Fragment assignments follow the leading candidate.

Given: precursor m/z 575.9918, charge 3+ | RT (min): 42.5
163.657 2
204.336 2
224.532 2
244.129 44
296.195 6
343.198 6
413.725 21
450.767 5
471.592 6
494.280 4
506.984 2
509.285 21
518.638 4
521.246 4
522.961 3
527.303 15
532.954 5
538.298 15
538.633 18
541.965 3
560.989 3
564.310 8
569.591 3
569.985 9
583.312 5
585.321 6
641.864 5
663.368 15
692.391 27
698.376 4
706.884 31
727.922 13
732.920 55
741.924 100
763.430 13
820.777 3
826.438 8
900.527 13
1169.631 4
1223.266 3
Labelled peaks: 244.129 (y2); 343.198 (y3); 826.438 (y9); 413.725 (y9²⁺); 663.368 (y14²⁺); 706.884 (y15²⁺); 471.592 (y15³⁺); 763.430 (y16²⁺); 509.285 (y16³⁺); 538.298 (y17³⁺); 900.527 (b9); 450.767 (b9²⁺); 692.391 (b15²⁺); 741.924 (b16²⁺); 698.376 (y15-NH3²⁺); 296.195 (b3-H2O); 732.920 (b16-H2O²⁺); 569.985 (p-H2O³⁺); 538.633 (y17³⁺ M+1)
Shortlist:
#1 LSISGKRSAPGGGSKVPQ (prob. 90%)
Modifications: none
Formula: C73H128N24O24
Matched intensity: 81%
Bonds covered: 7 of 17
Protein: Nucleophosmin (NPM1, P06748)
Organism: Homo sapiens
Precursor neutral mass: 1724.954 Da
Order not fixed by the main ion series: G5-A9, P10-K15, P17-Q18

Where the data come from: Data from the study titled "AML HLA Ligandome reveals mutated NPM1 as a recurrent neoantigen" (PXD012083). Sample species: Homo sapiens. Conditions of this sample: material: peripheral blood mononuclear cells; clinical group: acute myeloid leukemia; extract: HLA-bound peptides (immunoprecipitation). Which protease was used? None; the peptides were measured undigested. The method of fragmentation was CID.